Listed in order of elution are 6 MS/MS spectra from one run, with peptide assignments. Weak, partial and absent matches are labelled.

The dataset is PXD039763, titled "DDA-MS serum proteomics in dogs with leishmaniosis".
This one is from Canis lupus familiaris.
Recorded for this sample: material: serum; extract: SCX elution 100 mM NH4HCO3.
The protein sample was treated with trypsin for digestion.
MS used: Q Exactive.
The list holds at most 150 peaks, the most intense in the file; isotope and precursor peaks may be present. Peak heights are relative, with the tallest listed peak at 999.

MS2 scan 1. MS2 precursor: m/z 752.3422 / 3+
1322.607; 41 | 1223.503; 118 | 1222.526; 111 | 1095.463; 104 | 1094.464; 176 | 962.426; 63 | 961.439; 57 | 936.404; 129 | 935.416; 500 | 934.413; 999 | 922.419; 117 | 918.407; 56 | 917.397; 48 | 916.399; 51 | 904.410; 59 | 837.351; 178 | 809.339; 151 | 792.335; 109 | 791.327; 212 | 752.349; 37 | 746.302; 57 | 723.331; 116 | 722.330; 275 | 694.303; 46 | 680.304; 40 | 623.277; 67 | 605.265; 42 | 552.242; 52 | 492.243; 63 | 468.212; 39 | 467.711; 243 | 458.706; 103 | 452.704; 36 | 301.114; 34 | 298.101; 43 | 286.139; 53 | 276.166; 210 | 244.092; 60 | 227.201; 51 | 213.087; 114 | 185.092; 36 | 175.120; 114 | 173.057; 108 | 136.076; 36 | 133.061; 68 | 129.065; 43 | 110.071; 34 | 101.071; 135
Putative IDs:
* EE(+57.02)VHAADLGDQVPDTESETR | 20%
* (+57.02)-EEVHAADLGDQVPDTESETR | 20%
* E(+57.02)EVHAADLGDQVPDTESETR | 20%
* EEVH(+57.02)AADLGDQVPDTESETR | 10%
The peaks do not settle the modification site.
Assignments, taking the likeliest candidate:
ion	m/z
imm Q	101.071
imm H	110.071
internal GD	173.057
y1	175.120
internal PD-CO	185.092
internal PD	213.087
internal DQ	244.092
y2	276.166
internal E(+57.02)V	286.139
b2-H2O	298.101
internal GDQ	301.114
b8-H2O++	452.704
y8-H2O++	458.706
y8++	467.711
y8++ isotope	468.212
y4	492.243
b4	552.242
b5-H2O	605.265
b5	623.277
b6	694.303
y6	722.330
y6 isotope	723.331
b7-H2O	791.327
b7-H2O isotope	792.335
b7	809.339
y7	837.351
b8-H2O	904.410
y8-H2O	916.399
y8-H2O isotope	917.397
b8	922.419
y8	934.413
y8 isotope	935.416
b9-H2O	961.439
b10	1094.464
b10 isotope	1095.463
b11	1222.526

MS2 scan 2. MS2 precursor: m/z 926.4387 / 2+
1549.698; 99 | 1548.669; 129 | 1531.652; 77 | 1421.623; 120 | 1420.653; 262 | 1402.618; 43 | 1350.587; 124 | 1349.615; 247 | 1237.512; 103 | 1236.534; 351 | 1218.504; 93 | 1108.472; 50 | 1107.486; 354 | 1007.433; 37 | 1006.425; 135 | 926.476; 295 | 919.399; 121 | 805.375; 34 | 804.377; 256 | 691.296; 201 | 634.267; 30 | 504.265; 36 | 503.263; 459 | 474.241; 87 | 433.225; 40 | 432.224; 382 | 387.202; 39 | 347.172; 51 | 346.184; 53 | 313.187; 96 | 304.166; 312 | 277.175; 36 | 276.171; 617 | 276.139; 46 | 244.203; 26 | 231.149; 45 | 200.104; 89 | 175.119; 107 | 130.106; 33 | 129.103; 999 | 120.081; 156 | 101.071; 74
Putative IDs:
* (+57.02)-VFQALETSDLGC(+57.02)GAGGGR | 70%
Assignments:
ion	m/z
imm Q	101.071
imm F	120.081
a1	129.103
a1 isotope	130.106
y1	175.119
internal QA	200.104
a2	276.171
a2 isotope	277.175
b2	304.166
internal QAL	313.187
y4	346.184
internal FQA	347.172
b3	432.224
b3 isotope	433.225
y6	474.241
b4	503.263
b4 isotope	504.265
y7	634.267
y8	691.296
y9	804.377
y9 isotope	805.375
y10	919.399
y11	1006.425
y11 isotope	1007.433
y12	1107.486
y13-H2O	1218.504
y13	1236.534
y14	1349.615
y15	1420.653

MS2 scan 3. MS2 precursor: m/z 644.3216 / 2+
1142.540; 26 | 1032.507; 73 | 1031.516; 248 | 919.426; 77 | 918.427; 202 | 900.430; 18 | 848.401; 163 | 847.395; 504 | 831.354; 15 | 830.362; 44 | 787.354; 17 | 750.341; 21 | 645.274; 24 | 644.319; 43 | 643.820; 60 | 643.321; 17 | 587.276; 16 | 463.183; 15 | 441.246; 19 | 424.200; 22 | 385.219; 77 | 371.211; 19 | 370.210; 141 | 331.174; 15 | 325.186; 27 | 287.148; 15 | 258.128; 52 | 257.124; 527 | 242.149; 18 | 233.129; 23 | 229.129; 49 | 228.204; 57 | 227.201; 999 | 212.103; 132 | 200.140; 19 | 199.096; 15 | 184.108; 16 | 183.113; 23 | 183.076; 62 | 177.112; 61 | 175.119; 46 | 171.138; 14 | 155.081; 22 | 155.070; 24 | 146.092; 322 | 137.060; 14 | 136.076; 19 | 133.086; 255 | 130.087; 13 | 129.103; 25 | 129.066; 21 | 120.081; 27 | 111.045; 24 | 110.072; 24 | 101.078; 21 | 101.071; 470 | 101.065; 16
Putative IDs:
* QQLAPYSDD(-18.01)LR | 85%
Assignments:
ion	m/z
a1	101.071
imm Y	136.076
y1	175.119
a2	229.129
internal QL	242.149
b2	257.124
b2 isotope	258.128
b3	370.210
b3 isotope	371.211
y3	385.219
y7++	424.200
b4	441.246
internal PYSD	463.183
y5	587.276
precursor++	644.319
y6	750.341
y7-NH3	830.362
y7	847.395
y7 isotope	848.401
y8	918.427
y8 isotope	919.426
y9	1031.516
y10-NH3	1142.540

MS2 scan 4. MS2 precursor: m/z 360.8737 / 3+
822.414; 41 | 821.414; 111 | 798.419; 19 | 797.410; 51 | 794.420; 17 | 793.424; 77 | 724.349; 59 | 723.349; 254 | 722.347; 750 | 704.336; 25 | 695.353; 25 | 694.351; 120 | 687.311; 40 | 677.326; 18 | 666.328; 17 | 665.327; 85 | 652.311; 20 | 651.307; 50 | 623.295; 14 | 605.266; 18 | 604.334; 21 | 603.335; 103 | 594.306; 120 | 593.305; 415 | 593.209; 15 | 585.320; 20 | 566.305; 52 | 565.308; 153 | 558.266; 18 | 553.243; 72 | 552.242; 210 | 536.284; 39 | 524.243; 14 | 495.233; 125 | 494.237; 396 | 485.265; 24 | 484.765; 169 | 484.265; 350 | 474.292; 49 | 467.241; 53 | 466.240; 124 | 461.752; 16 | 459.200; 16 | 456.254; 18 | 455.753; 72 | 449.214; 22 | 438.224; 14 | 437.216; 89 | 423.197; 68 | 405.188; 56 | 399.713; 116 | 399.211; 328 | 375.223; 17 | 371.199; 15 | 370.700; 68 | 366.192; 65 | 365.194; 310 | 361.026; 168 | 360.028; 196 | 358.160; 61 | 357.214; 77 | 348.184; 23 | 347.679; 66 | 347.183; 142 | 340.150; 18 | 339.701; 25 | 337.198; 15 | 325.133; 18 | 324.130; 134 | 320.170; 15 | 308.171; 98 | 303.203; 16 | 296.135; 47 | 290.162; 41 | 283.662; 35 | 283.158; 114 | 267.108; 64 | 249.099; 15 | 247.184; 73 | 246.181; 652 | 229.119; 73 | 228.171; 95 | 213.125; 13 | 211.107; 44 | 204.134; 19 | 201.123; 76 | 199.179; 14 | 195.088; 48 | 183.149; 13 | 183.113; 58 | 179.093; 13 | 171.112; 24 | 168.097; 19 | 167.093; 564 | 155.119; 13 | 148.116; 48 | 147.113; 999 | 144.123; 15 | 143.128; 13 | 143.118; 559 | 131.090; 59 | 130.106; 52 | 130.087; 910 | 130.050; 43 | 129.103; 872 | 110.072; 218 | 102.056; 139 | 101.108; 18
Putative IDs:
* IGLH(+57.02)EVEVK | 75%
Assignments:
ion	m/z
imm K	101.108
imm E	102.056
imm H	110.072
y1-H2O	129.103
y1-NH3	130.087
y1-H2O isotope	130.106
y1-NH3 isotope	131.090
a2	143.118
a2 isotope	144.123
y1	147.113
y1 isotope	148.116
b2	171.112
internal EV-CO	201.123
internal EV-H2O	211.107
y2-H2O	228.171
internal EV	229.119
y2	246.181
y2 isotope	247.184
internal H(+57.02)E-CO	296.135
internal LH(+57.02)	308.171
internal H(+57.02)E	324.130
internal H(+57.02)E isotope	325.133
internal EVE-H2O	340.150
y3-H2O	357.214
internal EVE	358.160
internal GLH(+57.02)	365.194
y3	375.223
y6++	399.211
y6++ isotope	399.713
internal H(+57.02)EV-H2O	405.188
internal H(+57.02)EV	423.197
internal LH(+57.02)E	437.216
internal LH(+57.02)E isotope	438.224
y7++	455.753
y7++ isotope	456.254
y4	474.292
y8++	484.265
y8++ isotope	484.765
y8++ 2nd isotope	485.265
internal GLH(+57.02)E	494.237
internal LH(+57.02)EV	536.284
internal H(+57.02)EVE	552.242
internal H(+57.02)EVE isotope	553.243
y5-H2O	585.320
y5	603.335
y5 isotope	604.334
y6	797.410
y6 isotope	798.419

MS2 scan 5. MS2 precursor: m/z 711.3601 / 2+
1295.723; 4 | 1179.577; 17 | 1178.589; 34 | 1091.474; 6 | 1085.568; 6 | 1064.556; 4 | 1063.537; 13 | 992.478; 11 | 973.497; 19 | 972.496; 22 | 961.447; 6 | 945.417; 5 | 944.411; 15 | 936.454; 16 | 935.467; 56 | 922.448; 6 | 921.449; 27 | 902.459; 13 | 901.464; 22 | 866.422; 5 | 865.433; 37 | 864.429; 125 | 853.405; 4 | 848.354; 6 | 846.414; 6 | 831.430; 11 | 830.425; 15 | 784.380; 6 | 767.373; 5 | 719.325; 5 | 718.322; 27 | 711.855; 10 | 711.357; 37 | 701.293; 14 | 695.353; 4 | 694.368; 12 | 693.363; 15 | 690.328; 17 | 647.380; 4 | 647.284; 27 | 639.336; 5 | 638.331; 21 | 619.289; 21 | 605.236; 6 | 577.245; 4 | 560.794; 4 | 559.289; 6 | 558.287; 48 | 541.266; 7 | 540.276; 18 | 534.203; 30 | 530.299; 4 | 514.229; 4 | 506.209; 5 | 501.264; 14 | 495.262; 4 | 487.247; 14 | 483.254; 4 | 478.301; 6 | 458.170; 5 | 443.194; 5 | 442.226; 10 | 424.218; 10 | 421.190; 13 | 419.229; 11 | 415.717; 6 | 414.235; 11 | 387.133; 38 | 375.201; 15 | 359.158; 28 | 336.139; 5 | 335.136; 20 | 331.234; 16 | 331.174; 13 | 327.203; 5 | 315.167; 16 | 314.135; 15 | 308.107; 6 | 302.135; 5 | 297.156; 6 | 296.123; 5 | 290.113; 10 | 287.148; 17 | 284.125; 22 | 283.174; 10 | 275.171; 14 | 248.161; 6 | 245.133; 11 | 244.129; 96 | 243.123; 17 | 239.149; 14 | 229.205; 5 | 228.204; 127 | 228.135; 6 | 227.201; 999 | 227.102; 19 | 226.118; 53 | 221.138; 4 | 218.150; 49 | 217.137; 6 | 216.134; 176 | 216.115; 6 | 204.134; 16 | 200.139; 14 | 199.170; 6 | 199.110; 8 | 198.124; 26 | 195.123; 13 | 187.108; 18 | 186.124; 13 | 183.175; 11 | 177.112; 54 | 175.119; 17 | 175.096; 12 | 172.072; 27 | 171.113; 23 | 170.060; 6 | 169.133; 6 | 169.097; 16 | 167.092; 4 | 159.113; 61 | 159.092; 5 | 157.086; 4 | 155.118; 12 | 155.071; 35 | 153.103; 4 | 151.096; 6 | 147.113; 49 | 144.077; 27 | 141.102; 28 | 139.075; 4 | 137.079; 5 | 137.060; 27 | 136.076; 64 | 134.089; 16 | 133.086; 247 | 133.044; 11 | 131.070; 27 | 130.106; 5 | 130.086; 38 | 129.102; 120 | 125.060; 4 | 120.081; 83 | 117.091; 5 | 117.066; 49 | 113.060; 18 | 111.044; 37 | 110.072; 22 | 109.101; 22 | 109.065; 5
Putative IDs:
* (+57.02)-SVDKAPEC(+57.02)FLAK | 75%
Assignments:
ion	m/z
a1	117.066
imm F	120.081
y1-H2O	129.102
y1-NH3	130.086
y1-H2O isotope	130.106
imm C(cam)	133.044
y1	147.113
y2-H2O	200.139
a2	216.134
a2 isotope	217.137
y2	218.150
b2-H2O	226.118
b2	244.129
b2 isotope	245.133
internal DKA	315.167
y3	331.234
b3	359.158
internal PEC(+57.02)	387.133
internal VDKA	414.235
internal C(+57.02)FL	421.190
internal APEC(+57.02)	458.170
y4	478.301
b4	487.247
internal PEC(+57.02)F	534.203
b5-H2O	540.276
b5-NH3	541.266
b5	558.287
b5 isotope	559.289
y5	638.331
y5 isotope	639.336
internal PEC(+57.02)FL	647.284
precursor++	711.357
precursor++ isotope	711.855
internal PEC(+57.02)FLA	718.322
internal PEC(+57.02)FLA isotope	719.325
y6	767.373
b7	784.380
y7-H2O	846.414
y7	864.429
y7 isotope	865.433
y8	935.467
b8	944.411
b8 isotope	945.417
b9	1091.474
y10	1178.589

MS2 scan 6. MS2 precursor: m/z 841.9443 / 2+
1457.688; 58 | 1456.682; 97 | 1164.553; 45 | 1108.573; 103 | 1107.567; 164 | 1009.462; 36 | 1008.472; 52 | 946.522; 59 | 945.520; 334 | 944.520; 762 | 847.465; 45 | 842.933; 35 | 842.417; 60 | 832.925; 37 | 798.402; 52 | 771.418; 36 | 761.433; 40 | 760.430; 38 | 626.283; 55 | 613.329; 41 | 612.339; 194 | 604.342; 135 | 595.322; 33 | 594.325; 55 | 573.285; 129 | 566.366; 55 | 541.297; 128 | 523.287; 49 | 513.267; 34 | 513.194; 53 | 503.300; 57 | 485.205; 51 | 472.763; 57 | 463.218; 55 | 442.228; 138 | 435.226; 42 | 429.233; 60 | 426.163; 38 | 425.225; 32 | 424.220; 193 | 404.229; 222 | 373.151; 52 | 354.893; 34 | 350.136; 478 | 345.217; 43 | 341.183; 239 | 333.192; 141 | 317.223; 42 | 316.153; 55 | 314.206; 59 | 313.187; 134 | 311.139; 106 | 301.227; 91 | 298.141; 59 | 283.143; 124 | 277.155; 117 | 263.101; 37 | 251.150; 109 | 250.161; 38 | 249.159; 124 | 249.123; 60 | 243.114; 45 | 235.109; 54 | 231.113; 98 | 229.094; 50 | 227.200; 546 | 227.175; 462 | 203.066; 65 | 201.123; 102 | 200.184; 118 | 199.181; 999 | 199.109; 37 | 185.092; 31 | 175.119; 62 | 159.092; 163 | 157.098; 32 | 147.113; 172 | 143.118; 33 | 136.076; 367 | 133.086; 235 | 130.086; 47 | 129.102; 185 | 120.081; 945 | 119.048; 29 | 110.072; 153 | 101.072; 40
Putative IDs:
* LISDFYPSGVTVAWK | 99%
Assignments:
ion	m/z
imm F	120.081
y1-H2O	129.102
y1-NH3	130.086
imm Y	136.076
y1	147.113
internal GV	157.098
imm W	159.092
internal PS	185.092
a2	199.181
a2 isotope	200.184
internal IS	201.123
internal SD	203.066
b2	227.175
internal DF-CO	235.109
internal DF	263.101
internal FY-CO	283.143
internal FY	311.139
b3	314.206
y2	333.192
internal PSGV	341.183
internal SDF	350.136
y3	404.229
internal DFY	426.163
b4	429.233
internal PSGVT	442.228
internal ISDF	463.218
y9++	472.763
y4	503.300
internal SDFY	513.194
internal PSGVTV	541.297
y5	604.342
y7	760.430
precursor-H2O++	832.925
y8	847.465
y9	944.520
y9 isotope	945.520
y9 2nd isotope	946.522
y10	1107.567
y10 isotope	1108.573